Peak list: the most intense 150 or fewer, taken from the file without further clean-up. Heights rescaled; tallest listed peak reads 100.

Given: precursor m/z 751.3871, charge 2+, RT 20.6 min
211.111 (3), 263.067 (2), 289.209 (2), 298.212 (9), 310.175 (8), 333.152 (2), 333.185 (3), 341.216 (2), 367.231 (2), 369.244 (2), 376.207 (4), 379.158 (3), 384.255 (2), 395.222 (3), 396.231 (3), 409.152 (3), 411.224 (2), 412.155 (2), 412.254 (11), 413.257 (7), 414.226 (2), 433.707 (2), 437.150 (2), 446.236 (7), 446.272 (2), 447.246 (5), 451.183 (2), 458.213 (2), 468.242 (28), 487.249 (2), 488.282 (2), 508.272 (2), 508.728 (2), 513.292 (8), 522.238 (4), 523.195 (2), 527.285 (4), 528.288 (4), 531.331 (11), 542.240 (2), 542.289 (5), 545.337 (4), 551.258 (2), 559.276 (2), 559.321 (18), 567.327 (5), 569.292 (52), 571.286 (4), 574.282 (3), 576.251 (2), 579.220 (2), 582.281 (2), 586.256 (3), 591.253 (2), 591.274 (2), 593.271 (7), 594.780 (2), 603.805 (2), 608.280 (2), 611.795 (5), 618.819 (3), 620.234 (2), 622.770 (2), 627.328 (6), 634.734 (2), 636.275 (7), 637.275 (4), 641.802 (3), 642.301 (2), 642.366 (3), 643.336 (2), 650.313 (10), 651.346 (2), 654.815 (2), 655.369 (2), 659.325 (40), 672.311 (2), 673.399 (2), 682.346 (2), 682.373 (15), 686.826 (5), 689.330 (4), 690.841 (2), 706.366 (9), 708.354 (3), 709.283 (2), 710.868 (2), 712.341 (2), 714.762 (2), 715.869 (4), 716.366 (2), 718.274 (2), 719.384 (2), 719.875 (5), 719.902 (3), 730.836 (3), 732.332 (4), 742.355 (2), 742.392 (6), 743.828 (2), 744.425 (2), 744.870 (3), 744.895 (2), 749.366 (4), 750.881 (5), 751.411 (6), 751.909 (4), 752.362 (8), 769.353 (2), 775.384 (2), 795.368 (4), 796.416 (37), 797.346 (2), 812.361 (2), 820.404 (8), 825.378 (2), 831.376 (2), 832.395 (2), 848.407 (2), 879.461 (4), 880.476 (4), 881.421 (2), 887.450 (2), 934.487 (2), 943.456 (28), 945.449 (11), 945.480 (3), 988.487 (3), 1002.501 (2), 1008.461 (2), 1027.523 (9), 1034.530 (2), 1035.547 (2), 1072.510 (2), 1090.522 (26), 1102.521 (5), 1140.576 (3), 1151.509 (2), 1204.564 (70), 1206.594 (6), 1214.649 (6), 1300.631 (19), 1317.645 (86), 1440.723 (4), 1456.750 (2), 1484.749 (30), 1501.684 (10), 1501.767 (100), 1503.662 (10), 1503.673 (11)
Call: ALINFM(+15.99)NITGTYK
Reliability: confident, 99%
Lower-ranked matches: -
Chemical formula: C68H108N16O20S
Calculated monoisotopic mass: 1500.7647 Da
Bonds covered: 11 of 12
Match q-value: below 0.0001
Source protein: Tetratricopeptide TPR_2 repeat protein (Amuc_0544, B2UP12)
Precursor neutral mass: 1500.760 Da
Order not shown by the fragments: Y12-K13
Labelled peaks: 1501.767 [parent] | 1317.645 [y11] | 1204.564 [y10] | 569.292 [y5] | 659.325 [y11(2+)] | 796.416 [y7] | 943.456 [y8] | 468.242 [y4] | 1090.522 [y9] | 1300.631 [y11-NH3] | 559.321 [b5] | 682.373 [y6] | 412.254 [b4] | 531.331 [a5] | 298.212 [b3] | 310.175 [y2] | 820.404 [b7] | 413.257 [b4 iso1] | 627.328 [y11-CH4SO(2+)] | 542.289 [b5-NH3] | 715.869 [y12(2+)] | 689.330 [b6-NH3] | 522.238 [int INFM(+15.99)] | 409.152 [int NFM(+15.99)] | 1034.530 [b9] | 1072.510 [y9-H2O] | 341.216 [int LIN] | 716.366 [y12(2+) iso1] | 523.195 [int NFM(+15.99)N] | 411.224 [y3] | 488.282 [int LINF] | 719.384 [parent-CH4SO(2+)]

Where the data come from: Species sampled: Akkermansia muciniphila ATCC BAA-835. The sample was digested using trypsin. The instrument was timsTOF Pro.